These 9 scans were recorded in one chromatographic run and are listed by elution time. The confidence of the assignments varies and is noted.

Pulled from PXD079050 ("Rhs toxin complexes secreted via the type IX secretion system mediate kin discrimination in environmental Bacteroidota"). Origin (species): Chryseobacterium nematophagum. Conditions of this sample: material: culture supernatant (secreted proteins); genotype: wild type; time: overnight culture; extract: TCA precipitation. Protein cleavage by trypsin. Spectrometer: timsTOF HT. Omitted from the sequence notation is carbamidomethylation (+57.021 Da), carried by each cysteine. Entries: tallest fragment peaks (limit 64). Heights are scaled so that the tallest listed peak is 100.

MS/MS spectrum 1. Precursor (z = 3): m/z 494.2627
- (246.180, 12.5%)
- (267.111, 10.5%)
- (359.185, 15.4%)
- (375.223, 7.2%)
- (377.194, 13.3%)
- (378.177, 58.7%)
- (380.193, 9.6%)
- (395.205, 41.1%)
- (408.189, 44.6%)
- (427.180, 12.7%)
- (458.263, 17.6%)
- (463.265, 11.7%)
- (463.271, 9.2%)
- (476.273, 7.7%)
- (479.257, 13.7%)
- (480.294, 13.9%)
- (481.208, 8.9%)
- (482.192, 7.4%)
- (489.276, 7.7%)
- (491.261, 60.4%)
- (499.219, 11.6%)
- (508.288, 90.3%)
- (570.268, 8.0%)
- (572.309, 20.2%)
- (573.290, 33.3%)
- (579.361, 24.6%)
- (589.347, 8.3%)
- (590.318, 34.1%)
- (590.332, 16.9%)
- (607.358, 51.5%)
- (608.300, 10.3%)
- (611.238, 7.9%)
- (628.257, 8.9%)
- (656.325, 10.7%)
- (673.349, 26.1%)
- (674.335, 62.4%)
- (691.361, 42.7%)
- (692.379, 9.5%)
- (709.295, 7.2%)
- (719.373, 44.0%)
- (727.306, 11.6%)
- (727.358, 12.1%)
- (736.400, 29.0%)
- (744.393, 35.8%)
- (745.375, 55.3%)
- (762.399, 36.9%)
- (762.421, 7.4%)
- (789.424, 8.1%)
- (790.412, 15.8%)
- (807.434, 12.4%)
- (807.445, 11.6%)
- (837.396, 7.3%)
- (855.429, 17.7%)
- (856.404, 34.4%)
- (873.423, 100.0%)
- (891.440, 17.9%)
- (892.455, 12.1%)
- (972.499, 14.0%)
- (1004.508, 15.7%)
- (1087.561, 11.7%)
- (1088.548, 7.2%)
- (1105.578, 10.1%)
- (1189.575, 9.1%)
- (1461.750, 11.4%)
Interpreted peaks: none
Likeliest peptide: not identified

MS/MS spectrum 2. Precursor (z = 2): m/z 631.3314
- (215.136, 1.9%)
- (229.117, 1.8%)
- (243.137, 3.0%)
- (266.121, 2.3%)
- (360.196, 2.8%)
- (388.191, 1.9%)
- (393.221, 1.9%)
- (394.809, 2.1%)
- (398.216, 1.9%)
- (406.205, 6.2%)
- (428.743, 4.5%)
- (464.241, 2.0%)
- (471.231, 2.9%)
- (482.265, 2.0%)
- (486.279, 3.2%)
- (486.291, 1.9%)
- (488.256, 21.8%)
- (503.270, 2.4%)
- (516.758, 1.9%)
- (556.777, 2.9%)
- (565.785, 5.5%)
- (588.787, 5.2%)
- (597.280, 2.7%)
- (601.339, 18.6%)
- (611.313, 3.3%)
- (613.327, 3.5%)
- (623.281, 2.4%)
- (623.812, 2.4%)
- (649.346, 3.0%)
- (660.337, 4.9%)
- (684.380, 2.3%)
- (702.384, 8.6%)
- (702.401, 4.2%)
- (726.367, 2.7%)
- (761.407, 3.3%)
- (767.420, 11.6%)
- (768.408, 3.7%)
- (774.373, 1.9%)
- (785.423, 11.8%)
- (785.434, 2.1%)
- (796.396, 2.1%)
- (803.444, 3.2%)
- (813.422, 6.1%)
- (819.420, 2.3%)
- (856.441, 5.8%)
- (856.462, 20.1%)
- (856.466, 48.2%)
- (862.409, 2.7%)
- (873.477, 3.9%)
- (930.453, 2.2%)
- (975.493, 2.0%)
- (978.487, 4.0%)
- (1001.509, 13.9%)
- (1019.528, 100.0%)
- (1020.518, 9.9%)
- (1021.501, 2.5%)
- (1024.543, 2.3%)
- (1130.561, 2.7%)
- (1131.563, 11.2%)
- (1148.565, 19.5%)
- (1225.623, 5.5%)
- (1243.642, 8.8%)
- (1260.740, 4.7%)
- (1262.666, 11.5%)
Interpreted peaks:
360.196 → y(3)
488.256 → y(4)
601.339 → y(5)
702.384 → y(6)
785.423 → y(7)
393.221 → y(7)++
856.462 → y(8)
428.743 → y(8)++
1019.528 → y(9)
1148.565 → y(10)
243.137 → b(2)
406.205 → b(3)
471.231 → y(4)-NH3
684.380 → y(6)-H2O
767.420 → y(7)-H2O
768.408 → y(7)-NH3
1001.509 → y(9)-H2O
1130.561 → y(10)-H2O
1131.563 → y(10)-NH3
565.785 → y(10)-H2O++
388.191 → b(3)-H2O
215.136 → a(2)
Likeliest peptide: LEYAT[Dehydrated]TLQNAR
Confidence: 80%
Alternatives: LEYATT[Dehydrated]LQNAR (prob. 10%)

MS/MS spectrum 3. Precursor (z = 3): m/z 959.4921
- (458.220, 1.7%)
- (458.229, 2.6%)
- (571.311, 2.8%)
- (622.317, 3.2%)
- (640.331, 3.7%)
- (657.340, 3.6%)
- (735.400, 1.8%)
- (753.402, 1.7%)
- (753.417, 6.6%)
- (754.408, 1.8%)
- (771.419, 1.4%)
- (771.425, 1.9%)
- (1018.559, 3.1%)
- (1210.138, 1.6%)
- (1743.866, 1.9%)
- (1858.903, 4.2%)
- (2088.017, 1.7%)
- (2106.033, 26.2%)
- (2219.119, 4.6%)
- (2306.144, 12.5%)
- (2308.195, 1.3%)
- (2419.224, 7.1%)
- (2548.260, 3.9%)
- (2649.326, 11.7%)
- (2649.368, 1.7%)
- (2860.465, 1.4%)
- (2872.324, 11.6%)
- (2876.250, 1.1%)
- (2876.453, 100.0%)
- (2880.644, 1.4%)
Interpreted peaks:
1018.559 → y(10)
2106.033 → y(21)
2219.119 → y(22)
2306.144 → y(23)
2419.224 → y(24)
1210.138 → y(24)++
2548.260 → y(25)
2649.326 → y(26)
458.220 → b(4)
571.311 → b(5)
771.425 → b(7)
1743.866 → b(17)
1858.903 → b(18)
2308.195 → b(23)
2088.017 → y(21)-H2O
640.331 → b(6)-H2O
753.417 → b(7)-H2O
754.408 → b(7)-NH3
2876.453 → prec
Likeliest peptide: NITQ[Deamidated]ISIPGTHDSGALHDPVVGPSYTAK
Confidence: 70%
Alternatives: N[Deamidated]ITQISIPGTHDSGALHDPVVGPSYTAK (prob. 20%)

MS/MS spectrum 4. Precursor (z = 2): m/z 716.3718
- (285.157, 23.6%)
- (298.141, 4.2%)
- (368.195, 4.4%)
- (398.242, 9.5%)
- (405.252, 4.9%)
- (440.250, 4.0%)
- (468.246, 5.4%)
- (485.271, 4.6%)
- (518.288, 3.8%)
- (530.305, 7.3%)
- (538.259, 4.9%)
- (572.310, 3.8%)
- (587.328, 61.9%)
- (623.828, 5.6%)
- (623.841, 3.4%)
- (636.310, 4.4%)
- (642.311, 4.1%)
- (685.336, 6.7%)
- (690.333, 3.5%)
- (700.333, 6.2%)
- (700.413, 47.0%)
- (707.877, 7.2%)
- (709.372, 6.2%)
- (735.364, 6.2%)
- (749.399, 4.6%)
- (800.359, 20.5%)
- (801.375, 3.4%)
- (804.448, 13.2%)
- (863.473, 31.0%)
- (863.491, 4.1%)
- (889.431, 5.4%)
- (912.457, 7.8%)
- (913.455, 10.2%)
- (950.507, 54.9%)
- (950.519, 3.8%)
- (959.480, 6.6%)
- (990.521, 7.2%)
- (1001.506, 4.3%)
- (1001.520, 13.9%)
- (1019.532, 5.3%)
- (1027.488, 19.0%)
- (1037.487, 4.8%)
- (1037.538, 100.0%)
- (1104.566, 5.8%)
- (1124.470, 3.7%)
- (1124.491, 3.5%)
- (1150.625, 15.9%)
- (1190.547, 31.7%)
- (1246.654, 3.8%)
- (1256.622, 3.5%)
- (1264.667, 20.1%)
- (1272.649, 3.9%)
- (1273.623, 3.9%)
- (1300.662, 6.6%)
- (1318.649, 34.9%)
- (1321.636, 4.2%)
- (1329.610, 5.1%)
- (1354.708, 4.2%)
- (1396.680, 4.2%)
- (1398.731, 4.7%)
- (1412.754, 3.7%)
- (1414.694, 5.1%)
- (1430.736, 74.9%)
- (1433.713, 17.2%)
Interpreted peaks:
538.259 → y(4)
685.336 → y(5)
800.359 → y(6)
913.455 → y(7)
1027.488 → y(8)
1190.547 → y(9)
1318.649 → y(10)
405.252 → b(3)
Likeliest peptide: IKYNIN[Deamidated]FFESR
Confidence: 95%

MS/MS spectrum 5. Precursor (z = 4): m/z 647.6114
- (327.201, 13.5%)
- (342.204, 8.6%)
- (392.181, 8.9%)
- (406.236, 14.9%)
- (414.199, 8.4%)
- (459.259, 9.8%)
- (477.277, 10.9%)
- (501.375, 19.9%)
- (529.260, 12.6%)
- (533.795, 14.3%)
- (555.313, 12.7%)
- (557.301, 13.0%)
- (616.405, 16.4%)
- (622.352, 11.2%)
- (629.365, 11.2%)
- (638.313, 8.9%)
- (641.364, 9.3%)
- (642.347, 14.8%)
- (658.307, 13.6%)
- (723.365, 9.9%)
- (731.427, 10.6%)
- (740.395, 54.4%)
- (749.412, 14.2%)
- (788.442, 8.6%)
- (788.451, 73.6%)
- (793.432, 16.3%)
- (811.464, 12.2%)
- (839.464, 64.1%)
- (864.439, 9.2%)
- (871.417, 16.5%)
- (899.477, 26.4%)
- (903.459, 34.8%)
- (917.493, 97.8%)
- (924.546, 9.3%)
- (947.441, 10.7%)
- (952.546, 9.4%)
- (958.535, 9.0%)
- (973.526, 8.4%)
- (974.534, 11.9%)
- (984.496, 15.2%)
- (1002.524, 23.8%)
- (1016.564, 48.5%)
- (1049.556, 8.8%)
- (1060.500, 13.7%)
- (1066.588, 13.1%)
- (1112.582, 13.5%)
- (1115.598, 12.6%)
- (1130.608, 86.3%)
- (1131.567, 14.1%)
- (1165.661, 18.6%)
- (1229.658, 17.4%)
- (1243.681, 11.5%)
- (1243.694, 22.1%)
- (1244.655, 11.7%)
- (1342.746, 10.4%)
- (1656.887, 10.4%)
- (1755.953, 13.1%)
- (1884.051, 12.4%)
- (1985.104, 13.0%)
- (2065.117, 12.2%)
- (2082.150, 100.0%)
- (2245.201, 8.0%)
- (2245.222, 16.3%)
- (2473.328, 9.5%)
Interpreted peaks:
501.375 → y(4)
616.405 → y(5)
731.427 → y(6)
788.451 → y(7)
917.493 → y(8)
1016.564 → y(9)
1130.608 → y(10)
1243.694 → y(11)
622.352 → y(11)++
1342.746 → y(12)
1656.887 → y(15)
1755.953 → y(16)
1884.051 → y(17)
1985.104 → y(18)
2082.150 → y(19)
2245.201 → y(20)
2473.328 → y(22)
342.204 → b(3)
1244.655 → b(11)
899.477 → y(8)-H2O
557.301 → y(10)-NH3++
2065.117 → y(19)-NH3
327.201 → PTK internal
392.181 → DIY internal
414.199 → VEGQ internal
555.313 → PTKVE internal
Likeliest peptide: LDIYPTKVEGQVINVEGN[Deamidated]DKILK selected as M+1
Confidence: 90%

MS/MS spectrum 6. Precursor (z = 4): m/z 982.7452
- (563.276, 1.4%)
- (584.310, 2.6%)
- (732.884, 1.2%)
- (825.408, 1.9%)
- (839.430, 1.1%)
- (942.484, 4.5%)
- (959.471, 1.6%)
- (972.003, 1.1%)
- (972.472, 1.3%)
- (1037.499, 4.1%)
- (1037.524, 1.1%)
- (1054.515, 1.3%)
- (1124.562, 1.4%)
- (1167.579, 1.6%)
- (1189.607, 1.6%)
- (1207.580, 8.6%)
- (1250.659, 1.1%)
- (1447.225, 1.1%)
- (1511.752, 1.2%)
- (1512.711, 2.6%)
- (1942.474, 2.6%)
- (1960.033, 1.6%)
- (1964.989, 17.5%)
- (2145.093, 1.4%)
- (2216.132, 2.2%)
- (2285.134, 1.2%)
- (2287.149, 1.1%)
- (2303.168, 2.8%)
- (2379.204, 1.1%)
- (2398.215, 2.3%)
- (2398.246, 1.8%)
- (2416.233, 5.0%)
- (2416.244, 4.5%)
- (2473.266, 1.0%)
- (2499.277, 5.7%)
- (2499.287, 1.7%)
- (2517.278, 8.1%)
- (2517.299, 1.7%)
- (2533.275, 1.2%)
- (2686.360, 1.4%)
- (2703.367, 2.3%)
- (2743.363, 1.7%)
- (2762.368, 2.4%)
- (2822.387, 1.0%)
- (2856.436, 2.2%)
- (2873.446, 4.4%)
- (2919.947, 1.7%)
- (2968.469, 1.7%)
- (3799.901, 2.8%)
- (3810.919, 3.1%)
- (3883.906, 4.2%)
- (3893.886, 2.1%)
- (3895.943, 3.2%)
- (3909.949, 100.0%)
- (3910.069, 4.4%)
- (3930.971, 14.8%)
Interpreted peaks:
584.310 → y(4)
1037.499 → y(9)
1512.711 → y(13)
942.484 → b(8)
1167.579 → b(11)
732.884 → b(14)++
1960.033 → b(19)
1037.524 → b(20)++
2145.093 → b(21)
2216.132 → b(22)
2303.168 → b(23)
2416.244 → b(24)
2517.278 → b(25)
2703.367 → b(26)
1207.580 → y(11)-H2O
2743.363 → y(26)-H2O
2968.469 → y(29)-H2O
825.408 → b(7)-H2O
972.003 → b(19)-NH3++
2285.134 → b(23)-H2O
2398.215 → b(24)-H2O
2499.277 → b(25)-H2O
2686.360 → b(26)-NH3
2873.446 → b(28)-H2O
Likeliest peptide: LRPCNTTVPGAPTVSGITHNAASITWTSPGDTT[Dehydrated]YFVR
Confidence: 15%
Alternatives: LRPCNTTVPGAPTVSGITHNAASITWTSPGDT[Dehydrated]TYFVR (prob. 15%); LRPCNTTVPGAPTVSGITHNAASITWTSPGD[Dehydrated]TTYFVR (prob. 5%)

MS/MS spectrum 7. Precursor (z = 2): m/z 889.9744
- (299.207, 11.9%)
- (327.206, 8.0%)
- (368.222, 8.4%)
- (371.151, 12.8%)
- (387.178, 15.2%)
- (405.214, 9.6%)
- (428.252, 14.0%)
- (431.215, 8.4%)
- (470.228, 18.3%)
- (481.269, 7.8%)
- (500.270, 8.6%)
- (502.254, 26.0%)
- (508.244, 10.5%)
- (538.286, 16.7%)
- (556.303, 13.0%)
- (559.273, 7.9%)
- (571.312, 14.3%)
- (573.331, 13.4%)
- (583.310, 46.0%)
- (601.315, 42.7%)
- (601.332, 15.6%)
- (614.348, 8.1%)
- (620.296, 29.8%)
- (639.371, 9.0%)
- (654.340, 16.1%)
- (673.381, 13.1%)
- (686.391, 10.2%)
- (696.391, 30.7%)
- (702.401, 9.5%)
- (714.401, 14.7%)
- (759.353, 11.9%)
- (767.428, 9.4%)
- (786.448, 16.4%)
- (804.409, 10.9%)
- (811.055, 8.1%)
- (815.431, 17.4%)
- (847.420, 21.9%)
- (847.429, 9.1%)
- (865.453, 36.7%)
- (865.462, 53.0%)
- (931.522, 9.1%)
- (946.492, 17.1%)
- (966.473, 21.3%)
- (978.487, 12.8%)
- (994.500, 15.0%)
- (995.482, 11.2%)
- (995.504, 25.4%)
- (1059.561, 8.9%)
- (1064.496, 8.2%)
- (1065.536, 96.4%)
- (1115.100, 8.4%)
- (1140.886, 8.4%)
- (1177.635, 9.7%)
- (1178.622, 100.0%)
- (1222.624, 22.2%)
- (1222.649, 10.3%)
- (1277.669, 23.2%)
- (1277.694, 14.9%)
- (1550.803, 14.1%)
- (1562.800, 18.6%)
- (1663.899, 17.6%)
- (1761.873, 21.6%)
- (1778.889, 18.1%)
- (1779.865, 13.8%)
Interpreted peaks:
508.244 → y(4)
865.453 → y(7)
994.500 → y(8)
1065.536 → y(9)
1178.622 → y(10)
1277.694 → y(11)
431.215 → b(4)
502.254 → b(5)
601.315 → b(6)
714.401 → b(7)
583.310 → b(6)-H2O
696.391 → b(7)-H2O
767.428 → b(8)-H2O
Likeliest peptide: TISQ[Deamidated]AVIAEPFLQ[Deamidated]GFR
Confidence: 85%

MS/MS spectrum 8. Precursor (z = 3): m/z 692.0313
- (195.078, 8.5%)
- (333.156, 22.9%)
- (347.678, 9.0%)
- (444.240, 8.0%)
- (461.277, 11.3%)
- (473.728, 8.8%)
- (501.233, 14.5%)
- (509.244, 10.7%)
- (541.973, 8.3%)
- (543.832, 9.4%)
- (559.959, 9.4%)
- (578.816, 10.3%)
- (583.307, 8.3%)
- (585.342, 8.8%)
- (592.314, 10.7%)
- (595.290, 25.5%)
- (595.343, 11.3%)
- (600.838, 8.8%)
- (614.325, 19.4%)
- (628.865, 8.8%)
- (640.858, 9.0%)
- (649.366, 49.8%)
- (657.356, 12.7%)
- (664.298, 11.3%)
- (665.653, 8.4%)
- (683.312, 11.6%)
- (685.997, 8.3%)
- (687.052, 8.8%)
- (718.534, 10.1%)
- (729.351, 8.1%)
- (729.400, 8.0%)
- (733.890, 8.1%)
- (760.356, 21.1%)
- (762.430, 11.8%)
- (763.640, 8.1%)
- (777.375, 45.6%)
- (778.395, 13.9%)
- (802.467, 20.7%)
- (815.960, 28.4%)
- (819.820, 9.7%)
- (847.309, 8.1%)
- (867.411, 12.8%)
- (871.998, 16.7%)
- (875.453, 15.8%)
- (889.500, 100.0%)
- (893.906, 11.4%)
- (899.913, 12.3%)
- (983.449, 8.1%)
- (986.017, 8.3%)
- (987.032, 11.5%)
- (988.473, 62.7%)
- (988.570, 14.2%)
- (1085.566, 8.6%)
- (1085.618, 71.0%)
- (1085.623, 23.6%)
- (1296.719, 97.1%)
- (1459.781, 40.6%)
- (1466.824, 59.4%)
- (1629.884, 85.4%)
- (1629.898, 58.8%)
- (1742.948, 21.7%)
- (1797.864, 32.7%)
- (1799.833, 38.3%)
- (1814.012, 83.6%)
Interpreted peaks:
461.277 → y(4)
802.467 → y(7)
889.500 → y(8)
988.570 → y(9)
1085.618 → y(10)
1296.719 → y(12)
1459.781 → y(13)
1814.012 → y(16)
501.233 → b(5)
614.325 → b(6)
777.375 → b(7)
988.473 → b(9)
444.240 → y(4)-NH3
760.356 → b(7)-NH3
Likeliest peptide: N[Deamidated]SGIQIYPNPVSDILNVTK selected as M+1
Confidence: 80%

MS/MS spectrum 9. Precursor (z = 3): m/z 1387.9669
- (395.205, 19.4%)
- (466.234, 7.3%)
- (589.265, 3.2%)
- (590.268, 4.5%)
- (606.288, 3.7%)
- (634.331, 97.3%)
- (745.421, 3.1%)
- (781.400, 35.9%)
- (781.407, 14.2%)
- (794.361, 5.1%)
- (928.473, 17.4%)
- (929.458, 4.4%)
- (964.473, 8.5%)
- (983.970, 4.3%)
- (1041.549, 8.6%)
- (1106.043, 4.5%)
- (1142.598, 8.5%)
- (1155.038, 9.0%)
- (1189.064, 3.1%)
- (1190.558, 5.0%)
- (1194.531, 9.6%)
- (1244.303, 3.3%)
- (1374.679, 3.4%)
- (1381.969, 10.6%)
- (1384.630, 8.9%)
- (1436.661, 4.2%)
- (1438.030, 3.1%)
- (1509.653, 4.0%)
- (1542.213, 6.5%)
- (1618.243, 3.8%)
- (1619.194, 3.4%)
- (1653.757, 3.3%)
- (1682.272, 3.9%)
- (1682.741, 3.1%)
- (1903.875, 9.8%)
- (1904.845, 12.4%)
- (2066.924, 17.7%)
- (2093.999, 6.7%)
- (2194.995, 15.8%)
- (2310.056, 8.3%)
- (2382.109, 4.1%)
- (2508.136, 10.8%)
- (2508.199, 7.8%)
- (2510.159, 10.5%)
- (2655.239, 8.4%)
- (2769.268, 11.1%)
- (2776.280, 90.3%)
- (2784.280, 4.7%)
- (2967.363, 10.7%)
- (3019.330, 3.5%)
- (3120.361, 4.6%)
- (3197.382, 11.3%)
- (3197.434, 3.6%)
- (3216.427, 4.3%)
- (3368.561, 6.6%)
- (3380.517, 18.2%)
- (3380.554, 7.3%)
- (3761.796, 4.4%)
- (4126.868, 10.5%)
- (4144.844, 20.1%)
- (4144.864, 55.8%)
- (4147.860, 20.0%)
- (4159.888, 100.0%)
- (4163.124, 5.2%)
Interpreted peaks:
395.205 → y(3)
466.234 → y(4)
634.331 → y(6)
781.400 → y(7)
928.473 → y(8)
1041.549 → y(9)
1142.598 → y(10)
1903.875 → y(17)
2066.924 → y(18)
1155.038 → y(20)++
1190.558 → y(21)++
2508.136 → y(23)
2655.239 → y(24)
2769.268 → y(25)
2967.363 → y(27)
3197.434 → y(29)
606.288 → b(6)
794.361 → b(8)
964.473 → b(10)
1194.531 → b(12)
1653.757 → b(16)
3019.330 → b(29)
3120.361 → b(30)
3380.517 → b(32)
589.265 → b(6)-NH3
3216.427 → b(31)-NH3
1381.969 → prec-NH3+++
590.268 → b(6)-NH3 M+1
Likeliest peptide: SNVGTFSTGLDDPTNFGAALQ[Deamidated]YTCTNNGNTLFFPAAGYR selected as M+1
Confidence: 55%
Alternatives: SNVGTFSTGLDDPTN[Deamidated]FGAALQYTCTNNGNTLFFPAAGYR selected as M+1 (prob. 20%); SNVGTFSTGLDDPTN[Deamidated]FGAALQ[Deamidated]YTCTNNGNTLFFPAAGYR (prob. 10%)